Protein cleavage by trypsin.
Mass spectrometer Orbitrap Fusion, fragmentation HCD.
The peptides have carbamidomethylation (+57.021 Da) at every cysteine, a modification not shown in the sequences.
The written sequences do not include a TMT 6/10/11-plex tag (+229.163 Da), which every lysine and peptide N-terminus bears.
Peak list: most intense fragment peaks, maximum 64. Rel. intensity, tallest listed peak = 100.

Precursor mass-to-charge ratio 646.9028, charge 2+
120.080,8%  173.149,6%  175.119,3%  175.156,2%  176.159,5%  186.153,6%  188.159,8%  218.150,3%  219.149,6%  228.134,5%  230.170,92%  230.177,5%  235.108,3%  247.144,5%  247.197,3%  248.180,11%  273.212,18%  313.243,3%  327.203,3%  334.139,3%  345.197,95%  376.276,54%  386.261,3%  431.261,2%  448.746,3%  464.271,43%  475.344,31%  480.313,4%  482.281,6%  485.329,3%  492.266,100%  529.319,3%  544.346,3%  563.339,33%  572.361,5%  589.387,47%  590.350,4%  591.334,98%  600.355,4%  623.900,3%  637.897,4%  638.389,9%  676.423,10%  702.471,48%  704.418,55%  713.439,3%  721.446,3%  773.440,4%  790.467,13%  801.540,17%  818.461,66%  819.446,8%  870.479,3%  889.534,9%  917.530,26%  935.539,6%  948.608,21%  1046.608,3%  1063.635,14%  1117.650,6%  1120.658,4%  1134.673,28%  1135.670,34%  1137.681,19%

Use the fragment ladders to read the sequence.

A precursor at m/z 646.9028 with charge 2+ means a neutral mass of 1291.791 Da.

y ladder, starting at 19.018 for water plus a proton, read from the C-terminus:
y1 376.276: +357.258 = K(+229.16)
y2 475.344: +99.068 = V
y3 589.387: +114.043 = N
y4 702.471: +113.084 = L/I
y5 801.540: +99.069 = V
y6 948.608: +147.068 = F
Beyond the last y ion, up to the whole peptide (MH+): 344.19 = D with the terminal +229.16

b ions read from the N-terminal end; the starting point is a proton (1.007):
b1 345.197: +344.190 = D with the terminal +229.16
b2 492.266: +147.069 = F
b3 591.334: +99.068 = V
b4 704.418: +113.084 = L/I
b5 818.461: +114.043 = N
b6 917.530: +99.069 = V
Gap between the last b ion and the whole peptide (MH+, less water): 357.26 = K(+229.16)

The matched sequence, DFVLNVK, has a theoretical mass of 1291.791 Da. Telling L from I takes more than these masses.

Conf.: 0.99
Ion assignments:
120.080: immonium F
219.149: int. FV-28
228.134: int. LN
230.170: intact tag
247.144: int. FV
327.203: int. VLN
345.197: b1
376.276: y1
464.271: a2
475.344: y2
492.266: b2
563.339: a3
572.361: y3-17
589.387: y3
591.334: b3
637.897: p-18^2
638.389: p-17^2
676.423: a4
702.471: y4
704.418: b4
790.467: a5
801.540: y5
818.461: b5
889.534: a6
917.530: b6
948.608: y6